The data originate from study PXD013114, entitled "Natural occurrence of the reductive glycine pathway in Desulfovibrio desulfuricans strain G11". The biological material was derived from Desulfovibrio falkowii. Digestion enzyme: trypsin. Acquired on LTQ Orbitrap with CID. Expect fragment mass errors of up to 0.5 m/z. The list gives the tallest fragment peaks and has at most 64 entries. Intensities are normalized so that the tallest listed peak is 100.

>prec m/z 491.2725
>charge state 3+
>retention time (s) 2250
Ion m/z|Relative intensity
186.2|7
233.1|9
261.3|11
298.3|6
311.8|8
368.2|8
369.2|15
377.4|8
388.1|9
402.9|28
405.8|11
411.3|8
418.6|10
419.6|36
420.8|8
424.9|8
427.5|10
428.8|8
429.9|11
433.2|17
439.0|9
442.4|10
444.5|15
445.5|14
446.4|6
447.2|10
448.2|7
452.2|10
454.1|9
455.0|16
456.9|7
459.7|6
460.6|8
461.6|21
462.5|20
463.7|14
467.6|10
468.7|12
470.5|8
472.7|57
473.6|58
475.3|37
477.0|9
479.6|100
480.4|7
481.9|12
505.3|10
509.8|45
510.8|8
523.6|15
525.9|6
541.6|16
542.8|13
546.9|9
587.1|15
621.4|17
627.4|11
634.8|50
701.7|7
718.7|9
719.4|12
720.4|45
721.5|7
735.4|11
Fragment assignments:
y_7	735.4
y_7²⁺	368.2
b_2 +AN	186.2
b_7²⁺	369.2
b_8²⁺ +T	419.6
Match: ANLKPVNTSEALSK 0.95
Formula: C63H110N18O22 | Calculated monoisotopic mass: 1470.8042 Da | Backbone bonds with an ion: 3 of 13 | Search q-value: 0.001 | Precursor neutral mass: 1470.796 Da | Residues whose order the peaks leave open: A1-N2, L3-N7, S9-K14